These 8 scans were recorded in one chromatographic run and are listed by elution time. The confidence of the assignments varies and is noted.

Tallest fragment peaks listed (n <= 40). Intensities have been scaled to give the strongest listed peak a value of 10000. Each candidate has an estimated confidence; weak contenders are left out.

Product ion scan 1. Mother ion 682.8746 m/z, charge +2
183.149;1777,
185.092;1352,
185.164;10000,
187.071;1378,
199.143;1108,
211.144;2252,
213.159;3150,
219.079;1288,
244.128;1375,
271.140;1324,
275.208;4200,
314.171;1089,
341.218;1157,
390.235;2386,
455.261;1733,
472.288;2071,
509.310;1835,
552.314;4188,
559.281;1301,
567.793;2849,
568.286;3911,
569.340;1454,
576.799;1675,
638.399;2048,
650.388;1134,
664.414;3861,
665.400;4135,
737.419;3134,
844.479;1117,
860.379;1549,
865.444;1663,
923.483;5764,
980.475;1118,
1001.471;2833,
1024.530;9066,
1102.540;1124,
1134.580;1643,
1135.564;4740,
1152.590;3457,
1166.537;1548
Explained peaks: y2 275.21, y3 390.24, y5 650.39, y6 737.42, y8 923.48, y9 1024.53, y10 1152.59, y10++ 576.80, b2 213.16, b3 341.22, y10-H2O 1134.58, y10-NH3 1135.56, y10-H2O++ 567.79, y10-NH3++ 568.29, a2 185.16, int(GE) 187.07, int(DK) 244.13
Best hit: LVQTGESFLDKK
Probability correct: 0.99
Competing matches: none in contention
Mods: none
Formula: C61H101N15O20
Likely interfering peptide: VVDADGSVLM(+15.99)SQK/2 at m/z 682.84, with b2 199.14, b3 314.17, y8 865.44, y9 980.48, y11 1166.54

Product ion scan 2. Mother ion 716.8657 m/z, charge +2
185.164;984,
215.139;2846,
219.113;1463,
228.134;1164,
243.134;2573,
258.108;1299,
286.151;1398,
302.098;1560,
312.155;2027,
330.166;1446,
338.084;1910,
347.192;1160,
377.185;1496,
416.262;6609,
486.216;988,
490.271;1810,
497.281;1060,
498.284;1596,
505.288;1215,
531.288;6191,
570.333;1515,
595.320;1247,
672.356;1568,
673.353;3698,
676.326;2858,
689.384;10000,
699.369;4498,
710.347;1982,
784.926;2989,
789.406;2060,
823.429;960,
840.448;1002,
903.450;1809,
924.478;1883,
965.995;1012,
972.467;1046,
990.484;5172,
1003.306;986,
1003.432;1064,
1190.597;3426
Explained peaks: y6 676.33, y7 789.41, y8 903.45, y9 990.48, y11 1190.60, b2 243.13, b3 330.17, y9-H2O 972.47, b3-H2O 312.16, b8-H2O 840.45, a2 215.14
Best hit: LESISNLTAEEAR
Probability correct: 0.99
Competing matches: none in contention
Mods: none
Formula: C59H101N17O24

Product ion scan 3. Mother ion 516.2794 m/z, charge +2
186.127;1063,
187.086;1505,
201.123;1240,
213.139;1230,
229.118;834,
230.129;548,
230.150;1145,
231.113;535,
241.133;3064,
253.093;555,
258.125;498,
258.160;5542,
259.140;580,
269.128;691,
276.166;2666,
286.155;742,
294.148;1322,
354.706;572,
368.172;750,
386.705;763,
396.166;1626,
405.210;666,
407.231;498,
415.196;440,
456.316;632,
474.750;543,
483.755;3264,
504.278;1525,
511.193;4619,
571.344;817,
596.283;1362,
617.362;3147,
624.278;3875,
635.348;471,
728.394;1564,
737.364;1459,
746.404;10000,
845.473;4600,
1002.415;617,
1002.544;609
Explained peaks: y2 276.17, y3 405.21, y4 504.28, y5 617.36, y6 746.40, y7 845.47, b2 286.16, b3 415.20, y2-NH3 259.14, y6-H2O 728.39, a2 258.16, int(VE-CO) 201.12, int(VE) 229.12
Best hit: WVELVETR
Probability correct: 0.99
Competing matches: none in contention
Mods: none
Formula: C47H74N12O14

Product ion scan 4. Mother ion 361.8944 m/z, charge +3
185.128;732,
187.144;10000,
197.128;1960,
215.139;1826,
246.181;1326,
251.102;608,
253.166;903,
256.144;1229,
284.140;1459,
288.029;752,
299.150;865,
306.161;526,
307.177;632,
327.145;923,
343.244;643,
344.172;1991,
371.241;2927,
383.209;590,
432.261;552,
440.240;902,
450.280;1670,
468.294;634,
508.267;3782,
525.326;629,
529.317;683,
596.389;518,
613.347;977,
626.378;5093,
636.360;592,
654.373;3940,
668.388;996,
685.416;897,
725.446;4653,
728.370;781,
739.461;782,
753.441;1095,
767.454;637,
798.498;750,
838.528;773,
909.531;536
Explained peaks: y2 246.18, y3 432.26, y4 529.32, y5 685.42, y6 798.50, y7++ 450.28, b2 185.13, y5-NH3 668.39
Best hit: ALTIRPWVK
Probability correct: 0.90
Competing matches: none in contention
Mods: none
Formula: C52H86N14O11

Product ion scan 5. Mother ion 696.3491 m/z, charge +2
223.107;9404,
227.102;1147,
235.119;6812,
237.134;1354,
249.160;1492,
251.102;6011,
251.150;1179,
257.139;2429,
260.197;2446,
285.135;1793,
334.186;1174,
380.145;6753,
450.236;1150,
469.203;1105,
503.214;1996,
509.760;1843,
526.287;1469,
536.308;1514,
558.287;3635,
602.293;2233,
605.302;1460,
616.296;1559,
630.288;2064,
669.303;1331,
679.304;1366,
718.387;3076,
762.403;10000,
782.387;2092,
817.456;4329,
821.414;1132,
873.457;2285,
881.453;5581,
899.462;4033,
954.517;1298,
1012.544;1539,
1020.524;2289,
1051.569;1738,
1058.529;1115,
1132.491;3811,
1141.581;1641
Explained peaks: b2 285.14, a2 257.14
Best hit: HFNDLILDNYK
Probability correct: 0.60
Competing matches: none of these - 0.40

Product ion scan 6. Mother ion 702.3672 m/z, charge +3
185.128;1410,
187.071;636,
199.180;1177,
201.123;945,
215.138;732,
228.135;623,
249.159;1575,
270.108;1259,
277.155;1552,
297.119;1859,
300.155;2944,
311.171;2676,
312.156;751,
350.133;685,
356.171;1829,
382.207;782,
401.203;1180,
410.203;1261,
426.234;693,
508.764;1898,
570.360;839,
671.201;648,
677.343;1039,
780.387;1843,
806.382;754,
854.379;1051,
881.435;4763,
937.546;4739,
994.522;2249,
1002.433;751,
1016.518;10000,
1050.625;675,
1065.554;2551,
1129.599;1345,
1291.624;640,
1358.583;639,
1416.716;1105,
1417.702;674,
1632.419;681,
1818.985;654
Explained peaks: y5 677.34, y6 806.38, y8 1016.52, y8++ 508.76, y9 1129.60, y12 1416.72, b2 187.07, b3 300.16, int(LDTA) 401.20
Best hit: ADIIYLDTALPLEENMKR
Probability correct: 0.90
Competing matches: none in contention
Mods: none
Formula: C93H153N23O30S

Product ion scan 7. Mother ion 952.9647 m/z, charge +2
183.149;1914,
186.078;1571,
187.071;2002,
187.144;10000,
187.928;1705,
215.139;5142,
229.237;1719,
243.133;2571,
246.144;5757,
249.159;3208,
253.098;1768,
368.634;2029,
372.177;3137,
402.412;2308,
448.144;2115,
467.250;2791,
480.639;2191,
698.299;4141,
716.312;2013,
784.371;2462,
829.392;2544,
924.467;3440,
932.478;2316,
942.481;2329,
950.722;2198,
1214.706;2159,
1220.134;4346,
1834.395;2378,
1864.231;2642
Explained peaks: y2 246.14, b2 187.07, b7 716.31, b8 829.39, b9 942.48, b7-H2O 698.30, b9-H2O 924.47, int(LEE) 372.18
Best hit: GEGTLEELLAGNSTWTIN
Probability correct: 0.90
Competing matches: none in contention
Mods: none
Formula: C82H129N21O31

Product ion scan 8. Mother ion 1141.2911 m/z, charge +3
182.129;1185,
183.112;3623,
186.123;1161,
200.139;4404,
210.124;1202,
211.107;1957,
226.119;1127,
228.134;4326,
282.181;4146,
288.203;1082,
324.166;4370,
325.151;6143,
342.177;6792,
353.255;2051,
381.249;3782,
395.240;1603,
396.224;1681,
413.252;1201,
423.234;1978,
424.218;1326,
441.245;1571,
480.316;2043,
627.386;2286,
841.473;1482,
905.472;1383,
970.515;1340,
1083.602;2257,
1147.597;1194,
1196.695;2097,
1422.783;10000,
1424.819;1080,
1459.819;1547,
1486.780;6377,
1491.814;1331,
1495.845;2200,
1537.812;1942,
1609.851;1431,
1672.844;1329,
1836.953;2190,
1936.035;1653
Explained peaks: y2 288.20, y7 905.47, y9 1147.60, y12 1486.78, y14 1672.84, b2 228.13, b3 342.18, b4 441.25, y7-CH4SO 841.47, y8-CH4SO 970.52, y9-CH4SO 1083.60, y12-CH4SO 1422.78, y13-CH4SO 1537.81, y16-CH4SO 1836.95, y17-CH4SO 1936.04, b2-H2O 210.12, b2-NH3 211.11, b3-H2O 324.17, b3-NH3 325.15, b4-H2O 423.23, b4-NH3 424.22, a2 200.14, a4 413.25, int(PAL) 282.18, int(VPAL) 381.25, int(PALVV) 480.32, int(PALVVF) 627.39
Best hit: QVNVPALVVFLNKVDIADPELLELVEM(+15.99)ELR
Probability correct: 0.90
Competing matches: none in contention
Mods: oxidation on M27
Formula: C155H257N37O47S

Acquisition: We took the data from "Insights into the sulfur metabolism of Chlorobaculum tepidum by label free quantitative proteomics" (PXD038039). Sample source (organism): Chlorobaculum tepidum TLS. The sample: material: whole cell lysate; time: 40 hours post incubation. Digestion: trypsin. The spectra were recorded with HCD fragmentation.